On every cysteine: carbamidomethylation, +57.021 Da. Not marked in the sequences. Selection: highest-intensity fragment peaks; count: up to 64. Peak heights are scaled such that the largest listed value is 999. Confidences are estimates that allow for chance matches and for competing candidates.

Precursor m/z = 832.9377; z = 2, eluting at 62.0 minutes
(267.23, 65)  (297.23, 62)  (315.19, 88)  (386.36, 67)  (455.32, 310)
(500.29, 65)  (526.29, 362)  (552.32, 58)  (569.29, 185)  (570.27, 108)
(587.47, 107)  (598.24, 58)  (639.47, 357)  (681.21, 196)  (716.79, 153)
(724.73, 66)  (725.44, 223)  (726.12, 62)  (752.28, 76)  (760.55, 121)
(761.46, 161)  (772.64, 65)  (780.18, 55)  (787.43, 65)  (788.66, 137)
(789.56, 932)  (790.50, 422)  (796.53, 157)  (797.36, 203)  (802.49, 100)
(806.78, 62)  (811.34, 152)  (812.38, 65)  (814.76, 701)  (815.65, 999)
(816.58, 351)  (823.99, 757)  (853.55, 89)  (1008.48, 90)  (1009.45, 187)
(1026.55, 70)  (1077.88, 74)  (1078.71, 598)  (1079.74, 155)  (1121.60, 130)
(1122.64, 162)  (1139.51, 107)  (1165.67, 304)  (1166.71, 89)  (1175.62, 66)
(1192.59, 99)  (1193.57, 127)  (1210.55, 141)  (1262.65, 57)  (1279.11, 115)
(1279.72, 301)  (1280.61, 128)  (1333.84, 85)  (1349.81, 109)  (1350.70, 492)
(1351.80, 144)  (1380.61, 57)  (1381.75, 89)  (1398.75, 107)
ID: NTVANSPQTLLAGMNK(+6.02) (99%)
Chemical formula: C63[13C]6H119N21O24S
Error: -3.0 ppm
Bond coverage: 10 of 15
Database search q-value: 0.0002
Source protein: ATP-binding cassette sub-family E member 1 (Abce1, P61222)
Taxon: Mus musculus
Interpreted peaks: 823.99 -> precursor-H2O^2+ | 1078.71 -> y10 | 1350.70 -> y13 | 526.29 -> y5 | 639.47 -> y6 | 455.32 -> y4 | 1165.67 -> y11 | 1279.72 -> y12 | 725.44 -> y14^2+ | 1009.45 -> b10-NH3 | 569.29 -> b6-H2O | 1122.64 -> b11-NH3 | 1079.74 -> y10 M+1 | 1351.80 -> y13 M+1 | 1210.55 -> b12 | 1121.60 -> b11-H2O | 1280.61 -> y12 M+1 | 1193.57 -> b12-NH3 | 587.47 -> b6 | 1139.51 -> b11 | 1398.75 -> b14 | 1192.59 -> b12-H2O | 1008.48 -> b10-H2O | 853.55 -> y8 | 1381.75 -> b14-NH3 | 1166.71 -> y11 M+1 | 315.19 -> b3 | 1026.55 -> b10 | 386.36 -> b4 | 500.29 -> b5 | 267.23 -> y2 | 812.38 -> b8 | 297.23 -> b3-H2O | 1380.61 -> b14-H2O | 1262.65 -> y12-NH3

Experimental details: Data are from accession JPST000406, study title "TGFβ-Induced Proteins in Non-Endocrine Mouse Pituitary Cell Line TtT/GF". The analysed material came from Mus musculus. Sample details: strain: TtT/GF; material: cultured cells; silac mix: vehicle (light) and TGFβ (heavy); fraction: fraction 20. The protease here was trypsin. The experiment used LTQ Orbitrap as its mass spectrometer. Fragment m/z values are accurate only to about 0.5.